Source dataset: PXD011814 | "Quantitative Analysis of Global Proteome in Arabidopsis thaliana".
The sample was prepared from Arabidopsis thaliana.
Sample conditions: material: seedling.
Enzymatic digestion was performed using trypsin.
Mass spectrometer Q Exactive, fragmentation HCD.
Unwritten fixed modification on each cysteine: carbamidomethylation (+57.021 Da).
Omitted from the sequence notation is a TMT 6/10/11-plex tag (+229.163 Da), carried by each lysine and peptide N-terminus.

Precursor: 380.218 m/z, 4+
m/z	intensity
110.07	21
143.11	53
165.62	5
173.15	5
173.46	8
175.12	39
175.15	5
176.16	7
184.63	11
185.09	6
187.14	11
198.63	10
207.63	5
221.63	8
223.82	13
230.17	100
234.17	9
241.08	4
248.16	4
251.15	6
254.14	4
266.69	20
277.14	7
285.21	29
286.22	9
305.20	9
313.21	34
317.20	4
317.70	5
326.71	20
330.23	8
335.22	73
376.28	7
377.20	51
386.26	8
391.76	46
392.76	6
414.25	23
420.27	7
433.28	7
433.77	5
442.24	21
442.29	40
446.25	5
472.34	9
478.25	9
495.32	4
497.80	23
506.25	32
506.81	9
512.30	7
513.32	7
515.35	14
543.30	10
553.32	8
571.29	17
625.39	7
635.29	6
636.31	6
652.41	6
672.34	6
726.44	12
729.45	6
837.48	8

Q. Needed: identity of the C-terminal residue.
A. Arginine, symbol R.

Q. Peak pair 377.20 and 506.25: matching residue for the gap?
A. gap=129.05; residue=glutamate (E); residue mass=129.04

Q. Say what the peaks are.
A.
175.12,y1
266.69,y2 2+
335.22,y3 2+
223.82,y3 3+
391.76,y4 2+
442.29,y5 2+
506.81,y6 2+
377.20,b1
506.25,b2
635.29,b3
515.35,y2-NH3
652.41,y3-NH3
326.71,y3-NH3 2+
433.28,y5-H2O 2+
433.77,y5-NH3 2+
497.80,y6-H2O 2+
571.29,b3-CH4SO
672.34,b4-CH4SO
251.15,int(LH)
110.07,imm H
230.17,whole tag

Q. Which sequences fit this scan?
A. M[+15.9949]EETLHKR
Probability: 99%